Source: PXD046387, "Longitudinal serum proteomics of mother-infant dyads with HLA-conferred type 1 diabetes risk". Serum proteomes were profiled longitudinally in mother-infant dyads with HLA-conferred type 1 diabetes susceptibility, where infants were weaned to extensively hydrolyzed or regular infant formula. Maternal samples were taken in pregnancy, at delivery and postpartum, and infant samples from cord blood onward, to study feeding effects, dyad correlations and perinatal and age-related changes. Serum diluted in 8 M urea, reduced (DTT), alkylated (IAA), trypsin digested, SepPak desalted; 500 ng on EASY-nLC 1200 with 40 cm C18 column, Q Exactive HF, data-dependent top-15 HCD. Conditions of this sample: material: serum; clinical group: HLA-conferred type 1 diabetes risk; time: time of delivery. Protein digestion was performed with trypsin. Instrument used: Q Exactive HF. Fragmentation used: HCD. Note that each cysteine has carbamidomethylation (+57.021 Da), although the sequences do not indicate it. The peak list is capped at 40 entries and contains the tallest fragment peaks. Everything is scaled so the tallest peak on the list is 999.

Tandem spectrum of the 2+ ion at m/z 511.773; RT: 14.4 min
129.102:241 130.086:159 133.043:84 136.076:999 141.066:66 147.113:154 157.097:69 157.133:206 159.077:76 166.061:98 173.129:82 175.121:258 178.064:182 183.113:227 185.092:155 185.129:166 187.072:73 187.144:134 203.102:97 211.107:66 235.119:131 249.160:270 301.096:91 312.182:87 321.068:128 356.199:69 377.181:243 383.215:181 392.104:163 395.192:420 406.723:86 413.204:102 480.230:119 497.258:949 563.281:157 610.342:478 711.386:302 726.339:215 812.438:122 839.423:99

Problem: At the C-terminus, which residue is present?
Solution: R (arginine).

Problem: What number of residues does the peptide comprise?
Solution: The peptide has 9 residues.

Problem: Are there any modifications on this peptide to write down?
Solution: Yes. To be listed: cyclisation to pyroglutamate on the N-terminus.

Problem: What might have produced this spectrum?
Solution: (-17.03)-QVTTINAHR (0.99)

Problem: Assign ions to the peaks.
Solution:
y1+ 175.121
a2+ 183.113
int. TT-H2O 185.092
int. TT 203.102
b2+ 211.107
y2+ 312.182
y6++ 356.199
y3+ 383.215
b4-H2O+ 395.192
y7++ 406.723
b4+ 413.204
y4-NH3+ 480.230
y4+ 497.258
y5+ 610.342
y6+ 711.386
y7+ 812.438

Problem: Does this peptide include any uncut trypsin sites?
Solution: Missed sites: 0.

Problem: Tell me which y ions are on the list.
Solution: y1, y2, y3, y4, y5, y6 and y7.